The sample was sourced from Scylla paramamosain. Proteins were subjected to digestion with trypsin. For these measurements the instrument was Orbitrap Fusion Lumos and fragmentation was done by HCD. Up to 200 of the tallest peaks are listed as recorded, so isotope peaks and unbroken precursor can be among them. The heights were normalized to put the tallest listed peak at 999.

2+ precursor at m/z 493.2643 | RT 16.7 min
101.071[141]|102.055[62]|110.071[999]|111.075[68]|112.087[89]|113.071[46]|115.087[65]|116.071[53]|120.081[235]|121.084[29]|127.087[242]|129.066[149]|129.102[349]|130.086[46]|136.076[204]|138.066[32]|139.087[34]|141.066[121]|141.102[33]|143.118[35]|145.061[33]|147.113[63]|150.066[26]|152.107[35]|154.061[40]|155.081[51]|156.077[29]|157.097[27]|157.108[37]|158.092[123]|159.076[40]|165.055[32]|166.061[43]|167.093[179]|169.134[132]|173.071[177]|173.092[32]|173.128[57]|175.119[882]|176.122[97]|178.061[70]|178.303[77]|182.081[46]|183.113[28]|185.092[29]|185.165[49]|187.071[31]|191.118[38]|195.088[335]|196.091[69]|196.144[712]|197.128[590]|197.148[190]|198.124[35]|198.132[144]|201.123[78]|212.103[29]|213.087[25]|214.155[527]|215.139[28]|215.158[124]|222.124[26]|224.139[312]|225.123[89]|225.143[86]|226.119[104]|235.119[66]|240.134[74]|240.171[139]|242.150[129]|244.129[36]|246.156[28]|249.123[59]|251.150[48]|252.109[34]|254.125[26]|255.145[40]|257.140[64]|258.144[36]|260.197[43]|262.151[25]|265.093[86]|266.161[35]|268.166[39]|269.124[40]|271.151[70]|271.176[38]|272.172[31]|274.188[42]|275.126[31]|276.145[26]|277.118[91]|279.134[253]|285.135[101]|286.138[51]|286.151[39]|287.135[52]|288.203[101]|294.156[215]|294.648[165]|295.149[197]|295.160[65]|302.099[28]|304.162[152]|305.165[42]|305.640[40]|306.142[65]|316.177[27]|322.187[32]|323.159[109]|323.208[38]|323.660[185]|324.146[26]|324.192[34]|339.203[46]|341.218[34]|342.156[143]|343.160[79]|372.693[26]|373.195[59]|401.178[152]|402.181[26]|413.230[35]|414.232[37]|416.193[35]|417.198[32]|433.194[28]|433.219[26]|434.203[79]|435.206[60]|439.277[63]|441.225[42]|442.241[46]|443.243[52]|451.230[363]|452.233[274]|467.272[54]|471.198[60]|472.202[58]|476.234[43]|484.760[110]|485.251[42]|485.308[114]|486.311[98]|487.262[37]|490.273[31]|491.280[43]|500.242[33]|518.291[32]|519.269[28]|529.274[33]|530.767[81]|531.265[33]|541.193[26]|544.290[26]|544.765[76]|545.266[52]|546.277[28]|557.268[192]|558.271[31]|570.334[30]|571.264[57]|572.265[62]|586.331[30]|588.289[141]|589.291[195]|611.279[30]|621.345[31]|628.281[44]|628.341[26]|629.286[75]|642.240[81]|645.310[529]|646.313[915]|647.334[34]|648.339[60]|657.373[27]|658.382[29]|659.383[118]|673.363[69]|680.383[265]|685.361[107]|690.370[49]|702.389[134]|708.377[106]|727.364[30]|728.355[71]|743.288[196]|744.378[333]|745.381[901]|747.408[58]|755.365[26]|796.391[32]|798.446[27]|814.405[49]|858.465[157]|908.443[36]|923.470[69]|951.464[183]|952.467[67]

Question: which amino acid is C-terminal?
Arginine (R).

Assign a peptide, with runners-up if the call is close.
QLVGHFER 0.99

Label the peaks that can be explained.
m/z 101.071: a1
m/z 102.055: imm(E)
m/z 110.071: imm(H)
m/z 111.075: imm(H) isotope
m/z 112.087: imm(R-NH3)
m/z 120.081: imm(F)
m/z 121.084: imm(F) isotope
m/z 157.108: y1-H2O
m/z 158.092: y1-NH3
m/z 175.119: y1
m/z 176.122: y1 isotope
m/z 214.155: a2
m/z 215.158: a2 isotope
m/z 224.139: b2-H2O
m/z 225.123: b2-NH3
m/z 225.143: b2-H2O isotope
m/z 242.150: b2
m/z 286.151: y2-H2O
m/z 287.135: y2-NH3
m/z 294.156: internal VGH
m/z 294.648: y4++
m/z 295.160: internal VGH isotope
m/z 304.162: y2
m/z 305.165: y2 isotope
m/z 323.159: y5++
m/z 323.208: b3-H2O
m/z 324.192: b3-NH3
m/z 341.218: b3
m/z 342.156: internal GHF
m/z 372.693: y6++
m/z 433.219: y3-H2O
m/z 434.203: y3-NH3
m/z 441.225: internal VGHF
m/z 451.230: y3
m/z 471.198: internal GHFE
m/z 571.264: y4-NH3
m/z 588.289: y4
m/z 628.281: y5-NH3
m/z 645.310: y5
m/z 744.378: y6

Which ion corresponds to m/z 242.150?
The signal at m/z 242.150 is annotated b2: the first 2 residues (QL), charge 1+.

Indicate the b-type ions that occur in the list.
b2 and b3.

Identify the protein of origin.
Uncharacterized protein (D2DT20), residues 101 to 108.

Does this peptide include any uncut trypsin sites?
No site was missed.